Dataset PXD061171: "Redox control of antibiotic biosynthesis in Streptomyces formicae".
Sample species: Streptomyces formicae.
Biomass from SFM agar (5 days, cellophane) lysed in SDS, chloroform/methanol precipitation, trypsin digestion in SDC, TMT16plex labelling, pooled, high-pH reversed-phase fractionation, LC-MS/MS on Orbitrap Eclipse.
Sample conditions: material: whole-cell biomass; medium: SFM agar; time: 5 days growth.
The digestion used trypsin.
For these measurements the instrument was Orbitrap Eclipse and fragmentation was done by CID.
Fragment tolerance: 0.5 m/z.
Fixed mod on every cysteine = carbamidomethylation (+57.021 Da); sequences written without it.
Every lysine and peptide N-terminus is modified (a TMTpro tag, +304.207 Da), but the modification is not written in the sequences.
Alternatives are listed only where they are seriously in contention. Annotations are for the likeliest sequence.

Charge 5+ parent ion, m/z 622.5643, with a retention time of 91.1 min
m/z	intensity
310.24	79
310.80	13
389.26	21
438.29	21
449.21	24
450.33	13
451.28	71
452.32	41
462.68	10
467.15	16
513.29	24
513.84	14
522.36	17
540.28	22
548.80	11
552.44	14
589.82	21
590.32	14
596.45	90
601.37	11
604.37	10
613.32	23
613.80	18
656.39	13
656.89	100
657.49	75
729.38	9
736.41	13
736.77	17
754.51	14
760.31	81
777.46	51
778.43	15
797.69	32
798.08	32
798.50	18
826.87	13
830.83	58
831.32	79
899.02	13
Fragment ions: {"b5++": 656.89, "y5": 831.32, "y3++": 310.24, "y1": 451.28, "y2": 522.36, "b8++": 826.87, "y15++": 899.02, "y3-H2O": 601.37, "y12++": 729.38}
Likeliest peptide: EFLWKPENPEASAVALVPAK
ID confidence: strong
Next best: none
Modified residues: only the fixed ones | Molecular formula: C127[13C]21H233N27[15N]6O38 | Cleavages seen: 6 of 19 | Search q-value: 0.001 | Organism: Streptomyces formicae | Observed mass: 3107.785 Da | Stretches of unproven order: E1-K5, P6-N8, P9-A15, L16-V17